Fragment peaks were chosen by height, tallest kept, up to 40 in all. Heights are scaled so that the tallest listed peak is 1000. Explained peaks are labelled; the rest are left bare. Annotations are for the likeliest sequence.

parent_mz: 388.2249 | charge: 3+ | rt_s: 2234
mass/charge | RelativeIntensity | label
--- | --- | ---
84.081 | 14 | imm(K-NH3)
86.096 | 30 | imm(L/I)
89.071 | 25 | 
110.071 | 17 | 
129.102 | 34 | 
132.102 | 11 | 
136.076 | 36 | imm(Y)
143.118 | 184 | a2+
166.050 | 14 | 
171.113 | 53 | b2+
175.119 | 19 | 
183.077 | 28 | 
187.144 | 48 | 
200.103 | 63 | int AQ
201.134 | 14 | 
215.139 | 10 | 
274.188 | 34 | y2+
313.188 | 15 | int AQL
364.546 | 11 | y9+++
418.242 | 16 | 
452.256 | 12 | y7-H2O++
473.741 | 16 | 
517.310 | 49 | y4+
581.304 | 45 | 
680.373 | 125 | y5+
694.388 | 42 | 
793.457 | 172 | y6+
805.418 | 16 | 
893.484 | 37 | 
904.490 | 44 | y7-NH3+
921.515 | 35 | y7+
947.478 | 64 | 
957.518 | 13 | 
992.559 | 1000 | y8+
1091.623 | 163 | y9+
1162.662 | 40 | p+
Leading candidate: AVAQLYKDRV (very strong)
Calculated monoisotopic mass: 1161.6506 Da
Precursor mass error: +1.9 ppm
Intensity explained: 82%
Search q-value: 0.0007
Protein match: HUWE1-associated protein modifying stress responses 1 (HAPSTR1, Q14CZ0)
Residues the ladder does not order: K7-D8, R9-V10

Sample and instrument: Sample species: Homo sapiens. The sample: run type: fraction series; strain: SK-N-MC expressing HLA-A*02:01; material: cells; health: Ewing sarcoma; treatment: untreated; extract: HLA class I peptides (bb7.2 immunoprecipitation); fraction: 6. Was there a digestion step? No, the peptides were measured without protease treatment. Instrument: Orbitrap Fusion.